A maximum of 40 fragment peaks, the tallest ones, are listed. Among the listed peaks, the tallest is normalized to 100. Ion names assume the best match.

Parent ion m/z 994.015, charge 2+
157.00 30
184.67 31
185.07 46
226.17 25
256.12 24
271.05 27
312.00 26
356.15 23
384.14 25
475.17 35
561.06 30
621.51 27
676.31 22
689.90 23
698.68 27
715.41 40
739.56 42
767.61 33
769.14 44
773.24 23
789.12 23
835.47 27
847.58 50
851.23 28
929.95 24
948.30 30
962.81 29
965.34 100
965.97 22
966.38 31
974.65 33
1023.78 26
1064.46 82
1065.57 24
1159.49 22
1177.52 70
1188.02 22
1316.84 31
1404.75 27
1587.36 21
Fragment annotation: y5 at 475.17 | y9 at 851.23 | y10 at 965.34 | y11 at 1064.46 | y12 at 1177.52 | y14 at 1404.75 | b2 at 185.07 | b3 at 256.12 | y3-18 at 271.05 | y10-17 at 948.30 | y12-18 at 1159.49 | a2 at 157.00 | y11 M+1 at 1065.57
Hits:
1) ALAAQGANIIVNGFGDADAAK | fairly confident
Mods: none; Formula: C86H139N25O29; Share of listed intensity explained: 41%; Backbone bonds with an ion: 8 of 20; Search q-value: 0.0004; From protein: D-beta-hydroxybutyrate dehydrogenase (hbdH1, Q9X6U2); Protein positions: 23-43; Precursor neutral mass: 1986.015 Da

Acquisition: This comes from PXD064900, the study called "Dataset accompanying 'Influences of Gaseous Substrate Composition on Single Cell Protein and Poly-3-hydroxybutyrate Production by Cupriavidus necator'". The sample was sourced from Cupriavidus necator H16. Experimental condition: strain: H16 (ATCC 17699); material: cell pellet; medium: defined minimal medium DSM 55 modified. Protein digestion was performed with trypsin. Data acquired on Orbitrap Fusion Lumos. The fragment scans are low resolution (about ±0.5 m/z).